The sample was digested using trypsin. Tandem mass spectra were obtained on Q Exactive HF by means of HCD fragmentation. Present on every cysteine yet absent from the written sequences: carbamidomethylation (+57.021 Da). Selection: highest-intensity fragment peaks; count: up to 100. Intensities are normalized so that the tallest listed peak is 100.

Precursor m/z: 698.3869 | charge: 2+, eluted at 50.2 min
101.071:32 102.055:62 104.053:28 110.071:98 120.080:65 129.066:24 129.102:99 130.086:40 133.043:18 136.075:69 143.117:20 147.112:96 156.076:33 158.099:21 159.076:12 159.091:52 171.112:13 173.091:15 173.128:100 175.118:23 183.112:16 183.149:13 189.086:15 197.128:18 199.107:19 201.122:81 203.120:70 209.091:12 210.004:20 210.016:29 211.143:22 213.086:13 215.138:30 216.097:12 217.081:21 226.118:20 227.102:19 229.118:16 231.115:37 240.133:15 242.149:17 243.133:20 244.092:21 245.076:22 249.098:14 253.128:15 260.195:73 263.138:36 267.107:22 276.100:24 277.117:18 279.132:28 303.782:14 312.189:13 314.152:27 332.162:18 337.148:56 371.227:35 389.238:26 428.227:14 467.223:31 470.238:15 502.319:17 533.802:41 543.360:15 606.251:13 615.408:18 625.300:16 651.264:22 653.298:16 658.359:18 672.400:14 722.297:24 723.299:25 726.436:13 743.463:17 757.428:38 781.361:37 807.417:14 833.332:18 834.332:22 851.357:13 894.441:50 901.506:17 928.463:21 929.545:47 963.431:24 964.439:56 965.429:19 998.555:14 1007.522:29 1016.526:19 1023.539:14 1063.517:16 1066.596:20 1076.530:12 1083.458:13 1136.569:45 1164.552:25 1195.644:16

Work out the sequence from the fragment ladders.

Neutral mass 1394.759 Da (precursor m/z 698.3869, 2+).

The y ladder begins at 19.018 (water plus a proton) and is read from the C-terminus:
y1 147.112: +128.094 = K
y2 260.195: +113.083 = L/I
y3 389.238: +129.043 = E
y4 502.319: +113.081 = L/I
y5 615.408: +113.089 = L/I
y6 743.463: +128.055 = Q
y7 929.545: +186.082 = W
y8 1066.596: +137.051 = H
y9 1195.644: +129.048 = E
From the final y ion to the whole peptide (MH+): 200.12 = possibly L/I + S, or T + V (order not shown)

b fragments, read from the N-terminus, starting with one proton (1.007):
b2 201.122: +200.115 = possibly L/I + S, or T + V (order not shown)
b4 467.223: +266.101 = possibly E + H (order not shown)
b5 653.298: +186.075 = W
b6 781.361: +128.063 = Q
b7 894.441: +113.080 = L/I
b8 1007.522: +113.081 = L/I
b9 1136.569: +129.047 = E
MH+ minus water minus the last b ion: 241.19 = possibly K + L/I (order not shown)

Sequence with mass gaps: [200.115 Da]EHWQLLELK. L = Leu or Ile.

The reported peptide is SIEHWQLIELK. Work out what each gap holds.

200.115 = SI (calculated 200.116)
Total: 1394.756 Da calculated, 1394.759 Da from the precursor.

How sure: 0.99
Labelled peaks: 147.112 y1, 260.195 y2, 389.238 y3, 502.319 y4, 615.408 y5, 743.463 y6, 929.545 y7, 1066.596 y8, 533.802 y8++, 1195.644 y9, 201.122 b2, 467.223 b4, 653.298 b5, 781.361 b6, 894.441 b7, 1007.522 b8, 1136.569 b9, 129.102 y1-H2O, 130.086 y1-NH3, 371.227 y3-H2O, 726.436 y6-NH3, 183.112 b2-H2O, 173.128 a2, 428.227 WQL internal, 101.071 imm. Q, 102.055 imm. E, 110.071 imm. H, 159.091 imm. W